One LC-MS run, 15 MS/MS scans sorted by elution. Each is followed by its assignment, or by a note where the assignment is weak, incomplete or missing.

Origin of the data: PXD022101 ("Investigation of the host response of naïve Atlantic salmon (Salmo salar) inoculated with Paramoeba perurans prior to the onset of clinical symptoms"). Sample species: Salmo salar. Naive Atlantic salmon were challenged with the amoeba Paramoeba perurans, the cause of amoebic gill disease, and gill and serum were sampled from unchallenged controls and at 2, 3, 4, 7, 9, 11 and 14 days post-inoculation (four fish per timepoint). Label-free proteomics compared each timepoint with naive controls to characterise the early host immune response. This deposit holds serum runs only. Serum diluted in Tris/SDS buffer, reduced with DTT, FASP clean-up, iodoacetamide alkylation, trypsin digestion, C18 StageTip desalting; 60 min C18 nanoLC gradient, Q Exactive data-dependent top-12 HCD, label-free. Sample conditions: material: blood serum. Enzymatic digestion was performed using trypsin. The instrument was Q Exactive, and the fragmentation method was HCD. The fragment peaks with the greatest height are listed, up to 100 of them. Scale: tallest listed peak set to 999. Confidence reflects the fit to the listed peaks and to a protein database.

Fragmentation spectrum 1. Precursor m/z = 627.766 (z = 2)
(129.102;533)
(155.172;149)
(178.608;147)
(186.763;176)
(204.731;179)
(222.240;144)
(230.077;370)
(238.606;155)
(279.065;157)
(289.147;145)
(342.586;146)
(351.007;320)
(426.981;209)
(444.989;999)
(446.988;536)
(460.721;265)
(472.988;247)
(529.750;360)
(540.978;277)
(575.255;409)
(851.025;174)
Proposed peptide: not identified

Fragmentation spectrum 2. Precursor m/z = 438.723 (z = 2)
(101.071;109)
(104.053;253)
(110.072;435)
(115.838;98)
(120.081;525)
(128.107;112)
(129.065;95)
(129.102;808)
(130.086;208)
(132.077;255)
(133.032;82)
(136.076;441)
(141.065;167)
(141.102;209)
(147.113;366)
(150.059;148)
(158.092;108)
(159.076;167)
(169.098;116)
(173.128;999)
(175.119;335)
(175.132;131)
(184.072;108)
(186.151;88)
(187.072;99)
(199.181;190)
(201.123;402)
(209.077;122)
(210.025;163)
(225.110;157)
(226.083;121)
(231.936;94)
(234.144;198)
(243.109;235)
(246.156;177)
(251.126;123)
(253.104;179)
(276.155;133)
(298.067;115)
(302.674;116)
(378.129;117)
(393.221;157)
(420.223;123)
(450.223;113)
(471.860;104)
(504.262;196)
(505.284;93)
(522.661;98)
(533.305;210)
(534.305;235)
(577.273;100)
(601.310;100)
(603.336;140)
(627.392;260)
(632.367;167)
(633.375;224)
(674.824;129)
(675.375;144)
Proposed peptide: unidentified

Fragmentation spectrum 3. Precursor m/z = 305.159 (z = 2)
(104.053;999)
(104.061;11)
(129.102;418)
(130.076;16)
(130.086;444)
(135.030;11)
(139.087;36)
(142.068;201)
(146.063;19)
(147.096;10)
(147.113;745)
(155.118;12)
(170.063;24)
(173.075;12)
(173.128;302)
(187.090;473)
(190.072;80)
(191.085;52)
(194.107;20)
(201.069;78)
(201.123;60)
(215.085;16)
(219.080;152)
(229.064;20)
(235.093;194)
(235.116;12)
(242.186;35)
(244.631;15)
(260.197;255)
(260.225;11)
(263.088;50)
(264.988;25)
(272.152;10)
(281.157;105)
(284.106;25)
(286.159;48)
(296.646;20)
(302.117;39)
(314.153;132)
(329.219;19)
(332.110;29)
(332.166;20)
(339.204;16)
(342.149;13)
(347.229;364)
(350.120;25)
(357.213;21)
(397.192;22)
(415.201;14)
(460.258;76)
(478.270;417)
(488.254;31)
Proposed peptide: unknown

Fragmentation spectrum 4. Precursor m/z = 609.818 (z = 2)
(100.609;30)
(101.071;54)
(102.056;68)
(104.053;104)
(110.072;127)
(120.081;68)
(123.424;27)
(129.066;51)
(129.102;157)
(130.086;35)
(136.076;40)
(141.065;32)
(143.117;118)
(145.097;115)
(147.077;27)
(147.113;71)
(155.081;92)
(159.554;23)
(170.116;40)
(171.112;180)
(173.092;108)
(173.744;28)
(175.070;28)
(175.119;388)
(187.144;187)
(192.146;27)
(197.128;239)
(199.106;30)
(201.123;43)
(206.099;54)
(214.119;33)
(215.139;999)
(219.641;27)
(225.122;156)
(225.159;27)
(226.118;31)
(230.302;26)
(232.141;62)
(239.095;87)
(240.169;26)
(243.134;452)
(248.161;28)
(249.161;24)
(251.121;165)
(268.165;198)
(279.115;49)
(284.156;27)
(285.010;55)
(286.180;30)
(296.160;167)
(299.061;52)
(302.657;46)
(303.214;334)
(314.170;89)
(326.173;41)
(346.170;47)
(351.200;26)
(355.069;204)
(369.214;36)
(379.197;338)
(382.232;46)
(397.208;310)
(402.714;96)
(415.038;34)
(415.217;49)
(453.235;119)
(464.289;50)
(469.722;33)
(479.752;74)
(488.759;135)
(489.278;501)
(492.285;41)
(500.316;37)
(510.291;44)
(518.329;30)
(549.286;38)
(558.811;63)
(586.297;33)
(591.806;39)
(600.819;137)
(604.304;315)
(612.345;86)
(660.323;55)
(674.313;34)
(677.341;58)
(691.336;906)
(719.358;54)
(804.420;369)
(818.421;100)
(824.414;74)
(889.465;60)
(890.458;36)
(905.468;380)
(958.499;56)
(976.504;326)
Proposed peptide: no confident match

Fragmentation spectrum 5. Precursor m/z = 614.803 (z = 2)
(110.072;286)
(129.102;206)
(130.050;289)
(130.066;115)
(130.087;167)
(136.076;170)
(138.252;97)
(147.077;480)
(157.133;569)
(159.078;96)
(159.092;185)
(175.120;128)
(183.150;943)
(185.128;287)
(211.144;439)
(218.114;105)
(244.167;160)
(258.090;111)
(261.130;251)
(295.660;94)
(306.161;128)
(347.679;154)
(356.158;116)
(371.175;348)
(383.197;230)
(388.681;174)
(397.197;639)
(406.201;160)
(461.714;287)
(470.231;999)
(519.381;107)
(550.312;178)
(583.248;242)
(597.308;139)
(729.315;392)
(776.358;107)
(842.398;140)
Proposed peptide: no reliable match

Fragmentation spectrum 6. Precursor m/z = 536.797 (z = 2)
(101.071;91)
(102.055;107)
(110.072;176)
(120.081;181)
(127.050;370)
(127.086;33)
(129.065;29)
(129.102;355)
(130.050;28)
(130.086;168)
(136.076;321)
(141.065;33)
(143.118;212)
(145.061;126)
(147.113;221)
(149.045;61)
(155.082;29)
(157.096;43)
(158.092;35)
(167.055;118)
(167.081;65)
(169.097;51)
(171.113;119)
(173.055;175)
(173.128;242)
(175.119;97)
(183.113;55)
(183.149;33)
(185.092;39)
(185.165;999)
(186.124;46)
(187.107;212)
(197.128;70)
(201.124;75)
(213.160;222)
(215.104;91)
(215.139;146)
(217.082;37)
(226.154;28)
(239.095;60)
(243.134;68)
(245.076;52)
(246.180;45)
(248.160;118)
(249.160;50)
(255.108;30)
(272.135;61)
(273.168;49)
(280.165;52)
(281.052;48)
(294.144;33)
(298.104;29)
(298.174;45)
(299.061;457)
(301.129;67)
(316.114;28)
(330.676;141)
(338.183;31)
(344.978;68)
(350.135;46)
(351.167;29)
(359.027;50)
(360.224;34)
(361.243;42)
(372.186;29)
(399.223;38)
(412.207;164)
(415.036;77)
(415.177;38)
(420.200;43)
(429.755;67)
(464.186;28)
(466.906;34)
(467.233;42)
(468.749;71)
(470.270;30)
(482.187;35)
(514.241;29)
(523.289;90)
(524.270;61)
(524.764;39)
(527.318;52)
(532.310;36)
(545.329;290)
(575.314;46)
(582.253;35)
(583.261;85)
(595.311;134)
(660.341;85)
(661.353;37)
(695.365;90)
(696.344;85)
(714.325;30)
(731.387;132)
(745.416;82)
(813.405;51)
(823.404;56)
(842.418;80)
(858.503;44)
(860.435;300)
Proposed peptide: VIEGEPSITK
Estimated confidence: very likely
Modified residues: none; Molecular formula: C47H81N11O17; Backbone bonds with an ion: 7 of 9; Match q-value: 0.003; Source protein: Periostin isoform X1 (postna, A0ABM3CHZ7); Residues whose order the peaks leave open: V1-I2, P6-S7
Annotation:
Imm-E 102.055
y1-H2O 129.102
y1-NH3 130.086
y1 147.113
a2 185.165
b2 213.160
y2 248.160
y5²⁺ 273.168
int(PSI-H2O) 280.165
int(EGE-H2O) 298.104
int(PSI) 298.174
int(EGE) 316.114
y3 361.243
b4 399.223
y5-H2O 527.318
y5 545.329
y7 731.387
y8-H2O 842.418
y8 860.435

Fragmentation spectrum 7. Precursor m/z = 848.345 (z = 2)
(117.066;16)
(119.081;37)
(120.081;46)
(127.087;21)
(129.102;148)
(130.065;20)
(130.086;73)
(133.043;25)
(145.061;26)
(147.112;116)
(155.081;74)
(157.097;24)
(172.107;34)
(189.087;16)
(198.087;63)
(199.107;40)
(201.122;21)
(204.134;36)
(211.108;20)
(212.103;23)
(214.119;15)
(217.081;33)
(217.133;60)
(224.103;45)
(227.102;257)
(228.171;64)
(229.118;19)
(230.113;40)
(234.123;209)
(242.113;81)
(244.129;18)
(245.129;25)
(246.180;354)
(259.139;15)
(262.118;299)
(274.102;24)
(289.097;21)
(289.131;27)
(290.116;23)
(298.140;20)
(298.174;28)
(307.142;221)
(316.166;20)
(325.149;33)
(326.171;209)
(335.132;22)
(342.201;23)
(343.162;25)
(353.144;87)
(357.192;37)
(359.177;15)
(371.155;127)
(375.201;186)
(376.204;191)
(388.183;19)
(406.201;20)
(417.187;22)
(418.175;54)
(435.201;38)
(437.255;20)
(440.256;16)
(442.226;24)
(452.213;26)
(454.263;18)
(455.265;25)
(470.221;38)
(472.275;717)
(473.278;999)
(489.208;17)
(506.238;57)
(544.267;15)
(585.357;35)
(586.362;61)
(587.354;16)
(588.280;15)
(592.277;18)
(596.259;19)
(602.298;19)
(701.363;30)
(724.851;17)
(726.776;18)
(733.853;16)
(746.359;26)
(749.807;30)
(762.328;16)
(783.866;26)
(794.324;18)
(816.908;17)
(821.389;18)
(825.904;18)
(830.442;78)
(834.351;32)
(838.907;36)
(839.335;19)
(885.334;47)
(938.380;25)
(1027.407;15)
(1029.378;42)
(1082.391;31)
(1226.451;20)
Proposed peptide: not identified

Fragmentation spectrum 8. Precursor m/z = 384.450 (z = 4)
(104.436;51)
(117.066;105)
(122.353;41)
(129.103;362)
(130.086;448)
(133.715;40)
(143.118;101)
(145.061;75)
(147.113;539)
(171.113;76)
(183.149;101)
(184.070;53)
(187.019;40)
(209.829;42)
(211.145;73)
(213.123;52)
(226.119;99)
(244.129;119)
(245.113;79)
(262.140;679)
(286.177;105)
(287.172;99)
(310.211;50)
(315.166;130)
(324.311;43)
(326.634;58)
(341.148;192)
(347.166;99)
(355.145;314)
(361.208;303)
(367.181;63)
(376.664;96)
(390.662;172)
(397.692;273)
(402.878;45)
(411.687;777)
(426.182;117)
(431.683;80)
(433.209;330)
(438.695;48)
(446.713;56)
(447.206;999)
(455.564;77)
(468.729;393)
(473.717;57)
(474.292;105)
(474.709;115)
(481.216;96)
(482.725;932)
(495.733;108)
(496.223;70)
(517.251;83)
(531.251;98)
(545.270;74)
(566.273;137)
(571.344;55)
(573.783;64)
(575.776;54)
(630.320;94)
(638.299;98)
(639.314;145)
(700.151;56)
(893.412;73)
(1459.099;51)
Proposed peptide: unassigned

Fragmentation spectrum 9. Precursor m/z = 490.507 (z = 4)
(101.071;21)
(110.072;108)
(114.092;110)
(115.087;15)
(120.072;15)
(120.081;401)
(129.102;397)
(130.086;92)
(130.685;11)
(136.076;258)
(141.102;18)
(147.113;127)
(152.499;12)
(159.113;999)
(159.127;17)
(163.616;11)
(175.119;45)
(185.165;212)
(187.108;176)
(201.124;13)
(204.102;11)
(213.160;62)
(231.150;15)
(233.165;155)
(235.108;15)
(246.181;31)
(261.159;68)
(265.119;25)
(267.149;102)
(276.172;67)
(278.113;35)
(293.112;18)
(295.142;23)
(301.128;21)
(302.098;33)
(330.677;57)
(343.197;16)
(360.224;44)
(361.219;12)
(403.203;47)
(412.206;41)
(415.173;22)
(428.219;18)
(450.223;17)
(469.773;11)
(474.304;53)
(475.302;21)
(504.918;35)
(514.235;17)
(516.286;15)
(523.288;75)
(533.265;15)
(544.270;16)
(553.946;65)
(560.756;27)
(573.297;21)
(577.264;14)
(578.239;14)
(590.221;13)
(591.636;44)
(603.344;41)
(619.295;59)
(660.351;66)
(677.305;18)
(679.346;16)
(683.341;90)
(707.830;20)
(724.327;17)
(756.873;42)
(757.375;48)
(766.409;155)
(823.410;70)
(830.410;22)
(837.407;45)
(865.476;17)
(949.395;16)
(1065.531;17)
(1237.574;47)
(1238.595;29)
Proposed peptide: no reliable match

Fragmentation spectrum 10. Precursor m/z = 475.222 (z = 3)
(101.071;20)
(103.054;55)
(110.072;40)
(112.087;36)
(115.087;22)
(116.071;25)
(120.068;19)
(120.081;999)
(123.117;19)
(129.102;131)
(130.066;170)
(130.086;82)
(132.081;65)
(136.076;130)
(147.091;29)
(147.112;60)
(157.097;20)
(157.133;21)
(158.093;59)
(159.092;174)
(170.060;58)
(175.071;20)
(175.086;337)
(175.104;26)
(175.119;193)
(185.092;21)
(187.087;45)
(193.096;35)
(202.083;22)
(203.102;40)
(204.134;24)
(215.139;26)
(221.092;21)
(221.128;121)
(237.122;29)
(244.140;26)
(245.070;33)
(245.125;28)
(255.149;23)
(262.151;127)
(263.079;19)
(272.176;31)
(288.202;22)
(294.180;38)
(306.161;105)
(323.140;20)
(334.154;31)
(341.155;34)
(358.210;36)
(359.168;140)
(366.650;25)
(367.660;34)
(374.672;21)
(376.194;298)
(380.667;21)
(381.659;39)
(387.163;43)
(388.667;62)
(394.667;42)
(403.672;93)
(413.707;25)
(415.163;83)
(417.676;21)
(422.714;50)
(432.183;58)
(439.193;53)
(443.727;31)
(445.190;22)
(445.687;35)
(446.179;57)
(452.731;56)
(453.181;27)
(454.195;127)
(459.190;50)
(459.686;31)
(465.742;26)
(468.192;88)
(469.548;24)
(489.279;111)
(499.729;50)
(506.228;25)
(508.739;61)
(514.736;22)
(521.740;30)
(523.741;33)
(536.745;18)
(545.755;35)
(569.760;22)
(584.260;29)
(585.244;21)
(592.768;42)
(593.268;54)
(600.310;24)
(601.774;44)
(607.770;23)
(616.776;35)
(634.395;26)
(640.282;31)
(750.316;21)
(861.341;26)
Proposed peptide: none found

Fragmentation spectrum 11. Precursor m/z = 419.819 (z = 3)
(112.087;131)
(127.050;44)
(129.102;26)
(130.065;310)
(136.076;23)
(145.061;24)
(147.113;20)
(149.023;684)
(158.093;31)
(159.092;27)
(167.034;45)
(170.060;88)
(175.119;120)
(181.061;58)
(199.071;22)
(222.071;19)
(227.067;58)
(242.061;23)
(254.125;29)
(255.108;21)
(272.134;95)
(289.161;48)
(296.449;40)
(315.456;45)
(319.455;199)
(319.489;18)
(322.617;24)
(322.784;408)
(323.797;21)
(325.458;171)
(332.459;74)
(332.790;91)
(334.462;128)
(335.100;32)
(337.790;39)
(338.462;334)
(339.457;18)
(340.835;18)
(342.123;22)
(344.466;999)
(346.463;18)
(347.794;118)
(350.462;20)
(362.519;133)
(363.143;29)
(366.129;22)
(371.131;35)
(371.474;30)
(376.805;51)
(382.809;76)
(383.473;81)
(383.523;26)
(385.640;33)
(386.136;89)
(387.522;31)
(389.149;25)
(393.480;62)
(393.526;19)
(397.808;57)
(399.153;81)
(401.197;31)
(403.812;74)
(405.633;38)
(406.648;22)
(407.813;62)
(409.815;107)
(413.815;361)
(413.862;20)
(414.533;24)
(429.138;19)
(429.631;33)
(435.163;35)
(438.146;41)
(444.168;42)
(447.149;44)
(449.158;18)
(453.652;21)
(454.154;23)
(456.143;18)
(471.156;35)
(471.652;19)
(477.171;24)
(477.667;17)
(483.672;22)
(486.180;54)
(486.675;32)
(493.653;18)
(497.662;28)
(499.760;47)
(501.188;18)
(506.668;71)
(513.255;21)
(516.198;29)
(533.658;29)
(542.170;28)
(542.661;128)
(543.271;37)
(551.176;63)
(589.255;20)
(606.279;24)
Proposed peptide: no peptide assigned

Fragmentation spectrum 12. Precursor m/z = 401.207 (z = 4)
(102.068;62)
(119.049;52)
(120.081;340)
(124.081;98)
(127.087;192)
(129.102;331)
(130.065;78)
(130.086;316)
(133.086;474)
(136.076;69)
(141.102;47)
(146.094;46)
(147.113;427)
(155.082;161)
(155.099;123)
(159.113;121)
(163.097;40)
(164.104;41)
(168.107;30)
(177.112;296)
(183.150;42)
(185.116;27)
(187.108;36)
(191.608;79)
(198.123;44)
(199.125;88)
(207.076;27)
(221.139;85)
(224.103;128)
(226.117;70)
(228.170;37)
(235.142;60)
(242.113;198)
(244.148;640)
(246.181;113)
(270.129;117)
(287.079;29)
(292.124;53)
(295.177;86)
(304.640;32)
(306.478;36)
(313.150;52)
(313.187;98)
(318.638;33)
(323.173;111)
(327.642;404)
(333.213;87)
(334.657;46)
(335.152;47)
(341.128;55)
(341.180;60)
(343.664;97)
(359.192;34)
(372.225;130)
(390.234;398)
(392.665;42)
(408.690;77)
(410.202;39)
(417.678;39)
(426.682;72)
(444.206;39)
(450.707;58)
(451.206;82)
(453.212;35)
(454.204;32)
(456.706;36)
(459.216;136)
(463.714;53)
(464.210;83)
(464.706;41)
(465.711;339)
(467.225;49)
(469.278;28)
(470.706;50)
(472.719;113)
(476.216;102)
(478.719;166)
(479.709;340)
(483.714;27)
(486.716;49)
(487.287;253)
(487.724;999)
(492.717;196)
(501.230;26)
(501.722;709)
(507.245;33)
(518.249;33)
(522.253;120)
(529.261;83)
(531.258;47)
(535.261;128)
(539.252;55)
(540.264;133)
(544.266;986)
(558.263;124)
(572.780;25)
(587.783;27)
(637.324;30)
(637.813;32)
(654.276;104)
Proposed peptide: no peptide assigned

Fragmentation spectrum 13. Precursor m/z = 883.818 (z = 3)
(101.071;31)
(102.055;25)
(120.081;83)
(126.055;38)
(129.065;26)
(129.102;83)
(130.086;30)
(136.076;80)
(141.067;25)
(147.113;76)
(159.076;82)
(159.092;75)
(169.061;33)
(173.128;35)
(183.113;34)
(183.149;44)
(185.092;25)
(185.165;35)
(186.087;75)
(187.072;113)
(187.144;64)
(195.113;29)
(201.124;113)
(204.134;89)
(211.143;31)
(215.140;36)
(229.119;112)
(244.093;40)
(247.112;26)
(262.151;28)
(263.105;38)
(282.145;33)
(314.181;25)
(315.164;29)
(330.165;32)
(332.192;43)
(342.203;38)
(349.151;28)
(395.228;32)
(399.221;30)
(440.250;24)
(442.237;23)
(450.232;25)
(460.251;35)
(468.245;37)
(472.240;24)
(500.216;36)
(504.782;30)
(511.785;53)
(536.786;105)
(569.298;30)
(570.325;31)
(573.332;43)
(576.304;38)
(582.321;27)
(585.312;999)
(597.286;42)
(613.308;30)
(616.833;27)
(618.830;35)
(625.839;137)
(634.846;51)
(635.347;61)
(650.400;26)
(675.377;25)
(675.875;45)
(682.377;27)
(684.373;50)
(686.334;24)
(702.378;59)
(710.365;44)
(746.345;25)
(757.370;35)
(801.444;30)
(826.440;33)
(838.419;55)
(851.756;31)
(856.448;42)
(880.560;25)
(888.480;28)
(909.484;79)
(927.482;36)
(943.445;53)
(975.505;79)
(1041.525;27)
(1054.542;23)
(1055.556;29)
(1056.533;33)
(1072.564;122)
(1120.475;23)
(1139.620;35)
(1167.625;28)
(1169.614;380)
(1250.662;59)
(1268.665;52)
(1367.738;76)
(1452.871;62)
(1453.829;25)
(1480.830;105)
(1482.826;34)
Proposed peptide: no confident match

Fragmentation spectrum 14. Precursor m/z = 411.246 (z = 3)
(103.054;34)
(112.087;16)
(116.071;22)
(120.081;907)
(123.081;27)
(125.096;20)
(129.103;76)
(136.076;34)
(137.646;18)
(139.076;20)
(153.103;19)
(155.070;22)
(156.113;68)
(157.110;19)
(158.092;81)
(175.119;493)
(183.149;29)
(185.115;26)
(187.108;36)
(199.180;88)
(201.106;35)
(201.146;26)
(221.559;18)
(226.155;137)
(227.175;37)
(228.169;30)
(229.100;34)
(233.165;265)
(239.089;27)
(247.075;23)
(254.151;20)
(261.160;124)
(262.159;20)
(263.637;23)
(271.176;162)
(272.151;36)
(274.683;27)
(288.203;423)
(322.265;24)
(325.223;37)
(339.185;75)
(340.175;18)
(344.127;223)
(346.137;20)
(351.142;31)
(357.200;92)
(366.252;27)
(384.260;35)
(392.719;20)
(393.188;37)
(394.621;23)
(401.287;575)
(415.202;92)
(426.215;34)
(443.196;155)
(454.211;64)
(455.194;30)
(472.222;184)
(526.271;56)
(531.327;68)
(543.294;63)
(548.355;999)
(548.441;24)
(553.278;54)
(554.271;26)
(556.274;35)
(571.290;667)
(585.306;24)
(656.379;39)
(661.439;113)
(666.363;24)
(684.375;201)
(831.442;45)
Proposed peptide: KPMDVLFLLR
Estimated confidence: near certain
Modified residues: none; Molecular formula: C58H98N14O13S; Backbone bonds with an ion: 7 of 9; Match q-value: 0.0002; Source protein: von Willebrand factor (vwf, A0ABM3CDC4); Residues whose order the peaks leave open: K1-P2, M3-D4
Annotation:
Imm-R-NH3 112.087
Imm-F 120.081
y1-H2O 157.110
y1-NH3 158.092
y1 175.119
int(LL-CO) 199.180
int(PM-CO) 201.106
y3²⁺ 201.146
b2 226.155
int(LL) 227.175
int(PM) 229.100
int(LF-CO) 233.165
int(MD) 247.075
int(LF) 261.160
y2-NH3 271.176
y4²⁺ 274.683
y2 288.203
b3-H2O 339.185
int(PMD) 344.127
y3-NH3 384.260
y3 401.287
int(PMDV) 443.196
b4-H2O 454.211
b4-NH3 455.194
b4 472.222
y4-NH3 531.327
a5 543.294
y4 548.355
b5-H2O 553.278
b5 571.290
a6 656.379
y5 661.439
b6-H2O 666.363
b6 684.375
b7 831.442

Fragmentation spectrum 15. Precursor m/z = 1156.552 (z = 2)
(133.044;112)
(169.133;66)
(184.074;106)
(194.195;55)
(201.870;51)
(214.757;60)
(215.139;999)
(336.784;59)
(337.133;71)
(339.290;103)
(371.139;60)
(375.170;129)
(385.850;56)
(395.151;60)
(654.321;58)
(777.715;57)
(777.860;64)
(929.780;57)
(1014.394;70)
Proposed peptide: none found